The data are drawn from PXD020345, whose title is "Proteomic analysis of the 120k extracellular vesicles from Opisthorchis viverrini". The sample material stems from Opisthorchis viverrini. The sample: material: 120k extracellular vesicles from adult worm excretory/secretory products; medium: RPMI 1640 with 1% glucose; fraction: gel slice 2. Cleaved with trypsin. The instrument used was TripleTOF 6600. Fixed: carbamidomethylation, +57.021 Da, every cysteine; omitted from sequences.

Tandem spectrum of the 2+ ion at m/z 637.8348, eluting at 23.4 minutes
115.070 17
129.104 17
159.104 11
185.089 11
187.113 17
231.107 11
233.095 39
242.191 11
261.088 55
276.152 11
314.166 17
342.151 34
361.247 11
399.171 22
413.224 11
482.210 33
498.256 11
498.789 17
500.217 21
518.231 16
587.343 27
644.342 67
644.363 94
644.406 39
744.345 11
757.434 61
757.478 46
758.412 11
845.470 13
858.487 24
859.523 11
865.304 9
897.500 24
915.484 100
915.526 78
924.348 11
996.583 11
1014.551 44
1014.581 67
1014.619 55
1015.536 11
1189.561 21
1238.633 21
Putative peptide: EMVGTIGPETIK - 99%
Mods: none | Formula: C55H95N13O19S | Share of listed intensity explained: 51% | Backbone bonds with an ion: 7 of 11 | Order taken from the database: E1-M2, P8-E9, T10-K12
Fragment annotation: {"y1-H2O": 129.104, "a2": 233.095, "b2": 261.088, "y6-NH3++": 314.166, "b3-H2O": 342.151, "y3": 361.247, "b4-H2O": 399.171, "y10-H2O++": 498.789, "b5-H2O": 500.217, "b5": 518.231, "y5": 587.343, "y6": 644.363, "y7": 757.434, "y8": 858.487, "y9-H2O": 897.500, "y9": 915.526, "y10-H2O": 996.583, "y10": 1014.581}